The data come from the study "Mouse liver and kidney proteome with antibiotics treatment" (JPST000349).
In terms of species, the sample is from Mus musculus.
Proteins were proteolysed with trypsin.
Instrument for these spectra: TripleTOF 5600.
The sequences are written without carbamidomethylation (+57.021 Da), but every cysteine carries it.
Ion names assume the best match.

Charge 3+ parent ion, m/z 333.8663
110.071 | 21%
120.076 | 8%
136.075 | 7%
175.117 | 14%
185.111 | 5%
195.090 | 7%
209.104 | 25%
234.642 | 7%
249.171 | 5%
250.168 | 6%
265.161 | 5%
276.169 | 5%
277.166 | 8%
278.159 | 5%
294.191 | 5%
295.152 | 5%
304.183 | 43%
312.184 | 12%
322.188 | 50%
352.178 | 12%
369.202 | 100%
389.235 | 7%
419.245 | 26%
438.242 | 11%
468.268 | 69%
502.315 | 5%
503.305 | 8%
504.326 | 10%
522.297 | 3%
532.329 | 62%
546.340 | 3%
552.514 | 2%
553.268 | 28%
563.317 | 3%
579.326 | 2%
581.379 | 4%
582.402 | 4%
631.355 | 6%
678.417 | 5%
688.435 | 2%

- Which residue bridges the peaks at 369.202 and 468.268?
  Spacing 99.066 -> valine (V), residue mass 99.068.

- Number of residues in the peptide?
  Residue count: 9.

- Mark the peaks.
  110.07  imm(H)
175.12  y1
195.09  int GH
209.10  b2
234.64  y4^2
294.19  a3
295.15  y2-NH3
304.18  b3-H2O
312.18  y2
322.19  b3
352.18  y3-NH3
369.20  y3
419.25  b4
468.27  y4
532.33  b5
678.42  y6

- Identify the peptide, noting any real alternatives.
  HALPLVGHR (prob. 0.99)